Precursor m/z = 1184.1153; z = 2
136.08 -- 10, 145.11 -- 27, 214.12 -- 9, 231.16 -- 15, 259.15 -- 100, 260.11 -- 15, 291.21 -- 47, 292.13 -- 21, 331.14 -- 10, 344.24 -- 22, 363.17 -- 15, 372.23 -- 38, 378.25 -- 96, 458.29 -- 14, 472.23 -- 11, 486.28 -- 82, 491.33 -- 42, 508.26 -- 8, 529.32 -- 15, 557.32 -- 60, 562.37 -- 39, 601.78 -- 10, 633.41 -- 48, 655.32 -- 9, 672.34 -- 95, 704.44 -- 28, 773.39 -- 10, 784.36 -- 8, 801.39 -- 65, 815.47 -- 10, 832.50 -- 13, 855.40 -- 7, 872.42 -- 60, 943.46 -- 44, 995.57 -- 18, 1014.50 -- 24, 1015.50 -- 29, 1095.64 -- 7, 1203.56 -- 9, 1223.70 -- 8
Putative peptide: [iTRAQ4plex]-NINADEAAAMGAVYQAAALSK[iTRAQ4plex] (99%)
Error: +0.7 ppm
Bonds covered: 17 of 20
Source protein: Hypoxia up-regulated protein 1 (Hyou1, Q9JKR6)
Neutral mass: 2366.216 Da
Marked peaks: {"136.08": "imm(Y)", "145.11": "whole tag", "214.12": "internal AAA", "231.16": "a1", "259.15": "b1", "260.11": "internal AMG", "291.21": "y1", "292.13": "internal YQ", "331.14": "internal AAMG", "344.24": "a2", "363.17": "internal YQA", "372.23": "b2", "378.25": "y2", "458.29": "a3", "486.28": "b3", "491.33": "y3", "529.32": "a4", "557.32": "b4", "562.37": "y4", "633.41": "y5", "655.32": "b5-NH3", "672.34": "b5", "704.44": "y6", "773.39": "a6", "784.36": "b6-NH3", "801.39": "b6", "815.47": "y7-NH3", "832.50": "y7", "855.40": "b7-NH3", "872.42": "b7", "943.46": "b8", "995.57": "y8", "1014.50": "b9", "1015.50": "b9 isotope"}

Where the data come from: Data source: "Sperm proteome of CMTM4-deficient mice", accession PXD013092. Sampled organism(s): Mus musculus. Recorded for this sample: material: sperm; itraq mix: Cmtm4 knockout and wild type. Peptides were generated by digestion with trypsin. Acquired on Q Exactive.